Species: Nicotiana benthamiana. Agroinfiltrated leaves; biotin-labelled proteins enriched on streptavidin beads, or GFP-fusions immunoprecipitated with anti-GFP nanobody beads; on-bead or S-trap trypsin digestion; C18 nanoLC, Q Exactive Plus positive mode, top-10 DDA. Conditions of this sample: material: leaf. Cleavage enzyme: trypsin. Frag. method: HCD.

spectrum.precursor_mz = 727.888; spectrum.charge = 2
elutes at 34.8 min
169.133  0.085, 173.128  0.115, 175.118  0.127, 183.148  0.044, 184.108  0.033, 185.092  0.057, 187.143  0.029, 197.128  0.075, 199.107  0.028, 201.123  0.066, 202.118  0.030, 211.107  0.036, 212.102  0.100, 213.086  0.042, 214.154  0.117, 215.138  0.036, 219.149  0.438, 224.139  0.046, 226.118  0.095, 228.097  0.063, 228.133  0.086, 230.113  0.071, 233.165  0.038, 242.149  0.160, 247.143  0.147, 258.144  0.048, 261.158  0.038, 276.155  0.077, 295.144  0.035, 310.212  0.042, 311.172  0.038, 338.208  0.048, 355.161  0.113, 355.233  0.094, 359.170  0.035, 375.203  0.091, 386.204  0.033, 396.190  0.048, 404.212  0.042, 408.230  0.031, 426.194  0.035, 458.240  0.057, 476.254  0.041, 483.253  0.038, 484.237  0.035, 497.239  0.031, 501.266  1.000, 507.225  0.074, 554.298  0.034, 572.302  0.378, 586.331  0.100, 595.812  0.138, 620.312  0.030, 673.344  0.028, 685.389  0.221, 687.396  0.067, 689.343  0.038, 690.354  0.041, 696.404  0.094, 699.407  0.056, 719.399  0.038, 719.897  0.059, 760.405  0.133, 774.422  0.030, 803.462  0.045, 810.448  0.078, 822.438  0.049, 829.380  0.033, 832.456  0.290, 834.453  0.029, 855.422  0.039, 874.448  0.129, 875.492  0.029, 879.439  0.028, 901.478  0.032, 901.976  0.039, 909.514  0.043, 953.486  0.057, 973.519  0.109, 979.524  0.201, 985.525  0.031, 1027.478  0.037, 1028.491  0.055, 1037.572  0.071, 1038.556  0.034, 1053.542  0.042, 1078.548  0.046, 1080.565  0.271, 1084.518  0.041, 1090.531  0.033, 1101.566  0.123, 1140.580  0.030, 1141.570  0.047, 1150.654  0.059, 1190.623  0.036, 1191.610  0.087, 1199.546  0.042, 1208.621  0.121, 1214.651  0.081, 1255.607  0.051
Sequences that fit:
  FVQTFFLAPQEK (confidence 99%)
Modified residues: none; Chemical formula: C71H103N15O18; Explained intensity: 54%; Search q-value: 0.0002; Order not shown by the fragments: F1-V2, E11-K12
Fragment ions:
276.155	y2
404.212	y3
501.266	y4
572.302	y5
685.389	y6
832.456	y7
979.524	y8
1080.565	y9
1208.621	y10
247.143	b2
375.203	b3
476.254	b4
258.144	y2-H2O
386.204	y3-H2O
483.253	y4-H2O
484.237	y4-NH3
554.298	y5-H2O
1190.623	y10-H2O
1191.610	y10-NH3
595.812	y10-H2O²⁺
458.240	b4-H2O
219.149	a2
202.118	int. QT-CO
212.102	int. QT-H2O
226.118	int. PQ
228.133	int. VQ
230.113	int. QT
233.165	int. FL-CO
261.158	int. FL
295.144	int. FF
355.161	int. PQE
396.190	int. TFF
408.230	int. FFL
426.194	int. APQE